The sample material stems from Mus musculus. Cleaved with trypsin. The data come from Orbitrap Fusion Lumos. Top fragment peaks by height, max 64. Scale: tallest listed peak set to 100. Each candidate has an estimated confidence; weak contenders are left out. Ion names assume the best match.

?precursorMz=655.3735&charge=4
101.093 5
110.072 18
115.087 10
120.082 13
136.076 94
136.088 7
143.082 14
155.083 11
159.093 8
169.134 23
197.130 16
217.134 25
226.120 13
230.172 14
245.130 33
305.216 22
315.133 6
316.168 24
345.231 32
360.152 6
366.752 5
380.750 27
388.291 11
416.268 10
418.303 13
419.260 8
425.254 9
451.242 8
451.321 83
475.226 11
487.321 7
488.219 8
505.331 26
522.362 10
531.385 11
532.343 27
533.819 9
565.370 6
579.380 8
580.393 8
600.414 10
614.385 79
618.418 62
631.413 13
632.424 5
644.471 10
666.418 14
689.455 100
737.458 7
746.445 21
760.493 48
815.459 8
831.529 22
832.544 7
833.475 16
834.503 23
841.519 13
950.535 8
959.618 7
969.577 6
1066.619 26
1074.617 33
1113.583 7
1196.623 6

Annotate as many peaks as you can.
451.321: y1
614.385: y2
841.519: y5
969.577: y7
1066.619: y8
533.819: y8 2+
418.303: b1
505.331: b2
618.418: b3
689.455: b4
760.493: b5
831.529: b6
1074.617: b9
487.321: b2-H2O
600.414: b3-H2O
115.087: AA-CO internal
143.082: AA internal
155.083: PG internal
217.134: PF-CO internal
226.120: PGA internal
245.130: PF internal
315.133: AAGD internal
316.168: PFA internal
120.082: Imm-F
136.076: Imm-Y
305.216: intact tag

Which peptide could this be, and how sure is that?
(tmtpro)-LSLAAAAGDPFAYPGAGGLYK(tmtpro)
Conf.: confident
Runners-up: none

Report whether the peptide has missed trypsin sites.
There are none.

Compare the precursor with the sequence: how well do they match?
The calculated m/z is 655.3673, so the error is +9.5 ppm.

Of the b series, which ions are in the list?
b1, b2, b3, b4, b5, b6 and b9.